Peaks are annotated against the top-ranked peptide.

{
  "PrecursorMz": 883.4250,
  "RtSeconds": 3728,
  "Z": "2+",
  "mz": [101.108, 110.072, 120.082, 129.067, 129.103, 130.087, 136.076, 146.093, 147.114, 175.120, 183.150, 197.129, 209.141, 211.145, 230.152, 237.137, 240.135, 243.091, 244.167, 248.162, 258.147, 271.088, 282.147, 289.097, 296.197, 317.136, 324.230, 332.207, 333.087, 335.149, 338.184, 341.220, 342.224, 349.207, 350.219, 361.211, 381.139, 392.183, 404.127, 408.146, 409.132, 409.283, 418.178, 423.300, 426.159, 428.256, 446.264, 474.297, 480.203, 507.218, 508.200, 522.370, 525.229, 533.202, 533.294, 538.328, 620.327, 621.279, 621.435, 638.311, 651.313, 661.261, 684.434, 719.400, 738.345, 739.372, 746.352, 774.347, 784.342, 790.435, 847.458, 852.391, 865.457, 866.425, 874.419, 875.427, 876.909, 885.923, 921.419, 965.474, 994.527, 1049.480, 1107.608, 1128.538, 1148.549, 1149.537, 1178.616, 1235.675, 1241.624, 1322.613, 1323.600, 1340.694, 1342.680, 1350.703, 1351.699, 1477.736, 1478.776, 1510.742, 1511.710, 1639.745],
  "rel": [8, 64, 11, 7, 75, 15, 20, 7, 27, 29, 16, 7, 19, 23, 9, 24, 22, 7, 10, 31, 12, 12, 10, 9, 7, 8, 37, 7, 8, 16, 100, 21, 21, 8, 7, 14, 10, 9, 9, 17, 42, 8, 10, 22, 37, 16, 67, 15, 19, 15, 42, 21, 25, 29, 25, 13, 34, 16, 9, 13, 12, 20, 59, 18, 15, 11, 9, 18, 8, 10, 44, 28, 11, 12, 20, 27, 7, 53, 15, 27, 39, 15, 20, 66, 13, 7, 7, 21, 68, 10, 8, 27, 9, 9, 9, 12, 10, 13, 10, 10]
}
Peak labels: 175.120 [y1 +R], 338.184 [y2 +Y], 651.313 [y5 +PTD], 738.345 [y6 +S], 852.391 [y7 +N], 965.474 [y8 +L], 1128.538 [y9 +Y], 1241.624 [y10 +I], 1340.694 [y11 +V], 739.372 [y12^2+ +H], 289.097 [b2 +QC[+57.0215]], 426.159 [b3 +H], 525.229 [b4 +V], 638.311 [b5 +I], 271.088 [b2-H2O], 408.146 [b3-H2O], 409.132 [b3-NH3], 507.218 [b4-H2O], 508.200 [b4-NH3], 621.279 [b5-NH3], 784.342 [b6-NH3], 874.419 [prec-H2O^2+], 350.219 [int HVI], 110.072 [immonium H], 136.076 [immonium Y]
Likeliest peptide: QC[+57.0215]HVIYLNSPTDYR (99%)
Precursor mass error: +5.7 ppm; Matched intensity: 35%; Bonds covered: 10 of 13; Protein match: Protein AFG1 (CAALFM_C406430CA, A0A1D8PML6); Location: 294-307; Taxon: Candida albicans; Order not fixed by the main ion series: Q1-C2, P10-D12

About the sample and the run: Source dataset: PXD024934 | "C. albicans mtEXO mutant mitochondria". The sample material stems from Candida albicans. The sample: material: isolated mitochondria; extract: FASP trypsin digest. For digestion, trypsin was used. Fragmentation by HCD; spectra measured on LTQ Orbitrap Elite.